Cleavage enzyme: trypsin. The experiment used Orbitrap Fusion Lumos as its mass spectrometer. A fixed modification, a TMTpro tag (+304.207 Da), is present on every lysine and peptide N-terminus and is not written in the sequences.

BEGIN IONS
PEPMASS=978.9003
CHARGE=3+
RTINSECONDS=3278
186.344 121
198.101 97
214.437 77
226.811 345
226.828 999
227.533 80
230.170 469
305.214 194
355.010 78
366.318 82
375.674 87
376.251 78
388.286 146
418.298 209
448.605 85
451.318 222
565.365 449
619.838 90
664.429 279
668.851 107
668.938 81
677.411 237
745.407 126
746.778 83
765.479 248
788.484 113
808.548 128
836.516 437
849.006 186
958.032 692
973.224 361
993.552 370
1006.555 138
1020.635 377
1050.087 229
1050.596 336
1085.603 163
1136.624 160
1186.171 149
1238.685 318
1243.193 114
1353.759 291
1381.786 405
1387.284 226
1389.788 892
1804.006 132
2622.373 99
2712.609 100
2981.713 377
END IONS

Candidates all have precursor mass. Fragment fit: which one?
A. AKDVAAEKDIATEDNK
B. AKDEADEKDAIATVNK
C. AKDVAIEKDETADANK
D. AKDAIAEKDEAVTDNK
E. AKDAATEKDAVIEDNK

B fits best. Series b and y, matched ions: 5 for A, 16 for B, 5 for C, 5 for D and 5 for E.

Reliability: firm
Annotated peaks: 958.032: b9^2+, 565.365: y2, 836.516: y5, 1020.635: y7, 993.552: b10^2+, 973.224: parent-17^3+, 1050.596: b11^2+ iso1, 1238.685: b6, 664.429: y3, 765.479: y4, 1050.087: b11^2+, 451.318: y1, 305.214: whole tag, 849.006: y10^2+, 1085.603: b12^2+, 1006.555: y13^2+, 808.548: b2, 619.838: b6^2+, 376.251: b1